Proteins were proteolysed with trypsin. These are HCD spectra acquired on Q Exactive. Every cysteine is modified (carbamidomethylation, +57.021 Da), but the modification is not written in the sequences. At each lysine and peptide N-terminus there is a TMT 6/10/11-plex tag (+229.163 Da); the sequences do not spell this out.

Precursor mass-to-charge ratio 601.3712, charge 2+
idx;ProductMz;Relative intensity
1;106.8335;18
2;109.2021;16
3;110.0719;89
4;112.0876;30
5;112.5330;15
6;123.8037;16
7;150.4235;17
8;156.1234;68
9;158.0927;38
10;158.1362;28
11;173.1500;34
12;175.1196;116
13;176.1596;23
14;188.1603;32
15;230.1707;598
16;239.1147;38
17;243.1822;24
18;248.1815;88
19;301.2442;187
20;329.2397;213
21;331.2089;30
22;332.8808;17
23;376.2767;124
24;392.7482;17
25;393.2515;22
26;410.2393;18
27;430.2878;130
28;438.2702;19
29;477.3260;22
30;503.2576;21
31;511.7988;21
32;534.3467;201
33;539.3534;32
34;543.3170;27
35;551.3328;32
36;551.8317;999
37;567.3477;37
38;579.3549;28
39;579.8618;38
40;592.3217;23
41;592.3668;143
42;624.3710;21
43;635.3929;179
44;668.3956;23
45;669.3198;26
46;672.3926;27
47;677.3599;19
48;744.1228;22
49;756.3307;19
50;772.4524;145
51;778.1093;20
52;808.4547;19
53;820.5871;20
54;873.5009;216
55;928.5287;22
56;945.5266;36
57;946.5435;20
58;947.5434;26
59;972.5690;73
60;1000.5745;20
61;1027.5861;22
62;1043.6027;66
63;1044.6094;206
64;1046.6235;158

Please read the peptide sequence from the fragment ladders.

The precursor has m/z 601.3712 and charge 2+, which gives a neutral mass of 1200.728 Da.

y series, read from the C-terminus, starting from water plus a proton (19.018):
y1 376.2767: +357.2589 = K(+229.16)
y2 477.3260: +101.0493 = T
y3 534.3467: +57.0207 = G
y4 635.3929: +101.0462 = T
y5 772.4524: +137.0595 = H
y6 873.5009: +101.0485 = T
From the end of the y ladder to the whole peptide (MH+): 328.23 = V with the terminal +229.16

b-ion ladder, read starting at the N-terminus, from a single proton (1.007):
b1 329.2397: +328.2324 = V with the terminal +229.16
b2 430.2878: +101.0481 = T
b3 567.3477: +137.0599 = H
b4 668.3956: +101.0479 = T
Mass difference, last b ion to MH+ minus H2O: 515.33 = a gap, not read here

Peptide: VTHTGTK | calculated mass: 1200.723 Da.

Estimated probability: 0.99
Peak assignments:
| m/z | ion |
|---|---|
| 110.0719 | imm(H) |
| 230.1707 | tag ion |
| 301.2442 | a1 |
| 329.2397 | b1 |
| 376.2767 | y1 |
| 430.2878 | b2 |
| 477.3260 | y2 |
| 534.3467 | y3 |
| 539.3534 | a3 |
| 567.3477 | b3 |
| 592.3668 | prec-H2O²⁺ |
| 635.3929 | y4 |
| 668.3956 | b4 |
| 772.4524 | y5 |
| 808.4547 | b6-H2O |
| 873.5009 | y6 |